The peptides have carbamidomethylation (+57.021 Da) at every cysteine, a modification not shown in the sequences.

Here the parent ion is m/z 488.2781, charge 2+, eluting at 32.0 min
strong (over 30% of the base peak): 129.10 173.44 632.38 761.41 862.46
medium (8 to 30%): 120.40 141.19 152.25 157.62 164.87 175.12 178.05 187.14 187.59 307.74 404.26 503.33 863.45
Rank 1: LTEEVTKR
Match confidence: very high
Cleavages seen: 6 of 7
Protein: Unconventional myosin-VIIa (Myo7a, P97479)
Location: 1122-1129
Order taken from the database: T6-K7
Peak labels: 175.12 is y1 | 404.26 is y3 | 503.33 is y4 | 632.38 is y5 | 761.41 is y6 | 862.46 is y7 | 187.14 is a2

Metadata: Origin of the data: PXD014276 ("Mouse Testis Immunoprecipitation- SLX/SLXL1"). Species of origin: Mus musculus. Conditions of this sample: material: testis lysate; treatment: SLX/SLXL1 antibody immunoprecipitation. Proteins were subjected to digestion with trypsin. The spectra were recorded with HCD fragmentation.